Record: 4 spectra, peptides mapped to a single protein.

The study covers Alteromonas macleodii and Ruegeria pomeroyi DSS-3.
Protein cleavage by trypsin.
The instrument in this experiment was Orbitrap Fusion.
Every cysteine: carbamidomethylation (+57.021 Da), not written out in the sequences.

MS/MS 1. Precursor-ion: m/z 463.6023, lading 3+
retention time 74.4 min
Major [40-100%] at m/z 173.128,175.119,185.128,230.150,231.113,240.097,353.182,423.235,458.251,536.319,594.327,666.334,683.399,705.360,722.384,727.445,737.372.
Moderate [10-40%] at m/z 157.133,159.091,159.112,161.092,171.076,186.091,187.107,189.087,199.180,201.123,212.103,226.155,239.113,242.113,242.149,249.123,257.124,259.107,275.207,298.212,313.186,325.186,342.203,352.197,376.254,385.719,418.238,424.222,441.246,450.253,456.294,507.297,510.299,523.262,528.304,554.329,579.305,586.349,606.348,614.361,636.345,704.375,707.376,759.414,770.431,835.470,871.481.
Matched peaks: 275.207: y2, 376.254: y3, 507.297: y4, 594.327: y5, 722.384: y6, 835.470: y7, 418.238: y7(2+), 510.299: y9(2+), 257.124: b2, 441.246: b4, 554.329: b5, 704.375: y6-18, 705.360: y6-17, 239.113: b2-18, 240.097: b2-17, 352.197: b3-18, 353.182: b3-17, 423.235: b4-18, 424.222: b4-17, 536.319: b5-18, 298.212: int. IAL, 313.186: int. QIA
Peptide: QQIALIQSMTKK 0.99
Probably co-isolated: EFGATHGVLATSPKPWR [z=4] - 175.119: y1, 458.251: y3, 586.349: y4, 683.399: y5, 770.431: y6, 871.481: y7

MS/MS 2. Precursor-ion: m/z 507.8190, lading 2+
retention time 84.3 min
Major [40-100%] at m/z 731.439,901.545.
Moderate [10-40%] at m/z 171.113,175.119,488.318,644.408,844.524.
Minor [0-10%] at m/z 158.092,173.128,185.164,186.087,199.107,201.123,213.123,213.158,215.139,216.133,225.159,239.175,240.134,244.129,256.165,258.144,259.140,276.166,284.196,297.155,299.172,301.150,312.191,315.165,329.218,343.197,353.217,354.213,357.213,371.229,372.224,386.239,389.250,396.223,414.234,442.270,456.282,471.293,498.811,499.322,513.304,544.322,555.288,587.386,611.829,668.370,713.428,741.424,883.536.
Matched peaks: 175.119: y1, 276.166: y2, 389.250: y3, 488.318: y4, 587.386: y5, 644.408: y6, 731.439: y7, 844.524: y8, 901.545: y9, 171.113: b2, 284.196: b3, 371.229: b4, 158.092: y1-17, 259.140: y2-17, 372.224: y3-17, 471.293: y4-17, 713.428: y7-18, 883.536: y9-18, 442.270: y9-18(2+), 353.217: b4-18, 498.811: prec-18(2+), 173.128: int. IS-28, 185.164: int. VL-28, 201.123: int. IS, 213.158: int. VL, 215.139: int. LT, 240.134: int. GIS-18, 244.129: int. SGV, 256.165: int. GVV, 258.144: int. GIS, 315.165: int. GISG, 343.197: int. SGVV, 357.213: int. ISGV
Peptide: IGISGVVLTR 0.99

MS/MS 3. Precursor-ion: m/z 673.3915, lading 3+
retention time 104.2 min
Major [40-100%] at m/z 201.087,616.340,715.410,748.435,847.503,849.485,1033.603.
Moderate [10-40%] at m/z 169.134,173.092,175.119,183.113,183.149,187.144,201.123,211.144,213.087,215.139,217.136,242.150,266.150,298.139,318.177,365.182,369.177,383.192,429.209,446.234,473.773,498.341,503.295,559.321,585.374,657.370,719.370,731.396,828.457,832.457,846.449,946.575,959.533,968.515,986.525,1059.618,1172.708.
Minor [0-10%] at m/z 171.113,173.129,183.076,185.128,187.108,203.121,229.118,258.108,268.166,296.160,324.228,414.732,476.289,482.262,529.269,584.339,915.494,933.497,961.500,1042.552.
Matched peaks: 318.177: y4, 446.234: y5, 559.321: y6, 616.340: y7, 715.410: y8, 846.449: y9, 959.533: y10, 584.339: b5, 849.485: b8, 473.773: b9(2+), 1059.618: b10, 1172.708: b11, 187.108: y2-17, 429.209: y5-17, 169.134: b3-18(2+), 266.150: int. PPA, 324.228: int. PIL, 476.289: int. PPAPI
Peptide: LKIDNPPAPILMVGLQGGGK 0.90

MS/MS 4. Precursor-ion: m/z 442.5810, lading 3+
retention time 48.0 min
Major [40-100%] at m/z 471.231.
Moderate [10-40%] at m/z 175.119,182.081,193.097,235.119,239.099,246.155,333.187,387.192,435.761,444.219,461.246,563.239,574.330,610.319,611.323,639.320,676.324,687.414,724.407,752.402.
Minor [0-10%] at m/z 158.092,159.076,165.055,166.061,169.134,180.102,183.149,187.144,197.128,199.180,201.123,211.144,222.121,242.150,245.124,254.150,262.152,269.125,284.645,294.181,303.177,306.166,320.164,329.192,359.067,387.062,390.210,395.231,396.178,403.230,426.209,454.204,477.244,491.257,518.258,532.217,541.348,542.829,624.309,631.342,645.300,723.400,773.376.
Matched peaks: 175.119: y1, 262.152: y2, 333.187: y3, 461.246: y4, 574.330: y5, 687.414: y6, 471.231: b4, 284.645: b5(2+), 639.320: b6, 320.164: b6(2+), 752.402: b7, 158.092: y1-17, 245.124: y2-17, 444.219: y4-17, 222.121: y4-18(2+), 269.125: b2-17, 454.204: b4-17, 329.192: a3, 611.323: a6, 724.407: a7, 159.076: int. AS, 242.150: int. LQ
Peptide: ERANPALLQASR 0.99

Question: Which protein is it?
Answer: Signal recognition particle protein (ffh, Q5LNF9, Ruegeria pomeroyi).

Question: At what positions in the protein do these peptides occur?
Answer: LKIDNPPAPILMVGLQGGGK (95-114), IGISGVVLTR (241-250), QQIALIQSMTKK (376-387), ERANPALLQASR (388-399).

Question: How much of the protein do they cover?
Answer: 54 of 510 amino acid residues (11%).